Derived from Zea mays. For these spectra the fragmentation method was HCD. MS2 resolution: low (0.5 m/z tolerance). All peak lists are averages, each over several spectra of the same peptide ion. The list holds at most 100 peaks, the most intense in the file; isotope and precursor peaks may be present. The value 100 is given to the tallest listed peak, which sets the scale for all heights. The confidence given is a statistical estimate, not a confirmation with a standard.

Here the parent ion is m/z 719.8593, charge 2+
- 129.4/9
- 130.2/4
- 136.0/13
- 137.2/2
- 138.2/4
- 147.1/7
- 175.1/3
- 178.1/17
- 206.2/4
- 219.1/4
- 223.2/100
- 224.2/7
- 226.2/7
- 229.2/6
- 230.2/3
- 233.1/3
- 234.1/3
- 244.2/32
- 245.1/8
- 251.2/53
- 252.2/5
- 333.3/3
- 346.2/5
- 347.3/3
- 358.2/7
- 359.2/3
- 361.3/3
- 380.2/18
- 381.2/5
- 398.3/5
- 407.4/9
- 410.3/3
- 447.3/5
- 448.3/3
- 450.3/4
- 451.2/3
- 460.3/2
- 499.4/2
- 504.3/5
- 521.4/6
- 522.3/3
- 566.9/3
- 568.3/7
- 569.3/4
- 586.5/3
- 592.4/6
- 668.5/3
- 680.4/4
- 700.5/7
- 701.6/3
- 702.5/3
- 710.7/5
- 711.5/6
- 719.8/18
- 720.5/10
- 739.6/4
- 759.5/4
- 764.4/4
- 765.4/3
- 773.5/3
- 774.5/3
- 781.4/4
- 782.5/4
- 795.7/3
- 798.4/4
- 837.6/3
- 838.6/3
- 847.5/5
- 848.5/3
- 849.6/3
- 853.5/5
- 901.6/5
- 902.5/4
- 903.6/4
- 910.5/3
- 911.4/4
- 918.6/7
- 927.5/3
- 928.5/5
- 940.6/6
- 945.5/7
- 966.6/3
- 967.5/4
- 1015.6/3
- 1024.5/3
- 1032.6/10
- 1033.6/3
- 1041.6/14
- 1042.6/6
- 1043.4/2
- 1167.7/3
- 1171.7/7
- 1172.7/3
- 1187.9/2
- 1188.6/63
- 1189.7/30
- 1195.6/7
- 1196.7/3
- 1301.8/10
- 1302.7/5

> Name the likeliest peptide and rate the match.
HIFTSNFANYPK
Assignment confidence: almost certain
Other possibilities: -

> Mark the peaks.
136.0 = imm Y | 147.1 = y1 | 223.2 = a2 | 226.2 = y2-H2O | 233.1 = b2-H2O | 244.2 = y2 | 251.2 = b2 | 380.2 = b3-H2O | 381.2 = b3-H2O 13C | 398.3 = b3 | 407.4 = y3 | 499.4 = b4 | 504.3 = y4-NH3 | 521.4 = y4 | 592.4 = y5 | 700.5 = b6 | 701.6 = b6 13C | 847.5 = b7 | 848.5 = b7 13C | 853.5 = y7 | 901.6 = b8-NH3 | 918.6 = b8 | 940.6 = y8 | 1015.6 = b9-NH3 | 1024.5 = y9-NH3 | 1032.6 = b9 | 1033.6 = b9 13C | 1041.6 = y9 | 1042.6 = y9 13C | 1167.7 = a10 | 1188.6 = y10 | 1189.7 = y10 13C | 1195.6 = b10 | 1196.7 = b10 13C | 1301.8 = y11 | 1302.7 = y11 13C

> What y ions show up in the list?
y1, y2, y3, y4, y5, y7, y8, y9, y10 and y11.

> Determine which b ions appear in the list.
b2, b3, b4, b6, b7, b8, b9 and b10.

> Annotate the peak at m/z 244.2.
m/z 244.2 represents y2, namely the last 2 residues (PK), charge 1+.

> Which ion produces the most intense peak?
For m/z 223.2, the assignment is a2: the first 2 residues (HI), charge 1+, minus CO.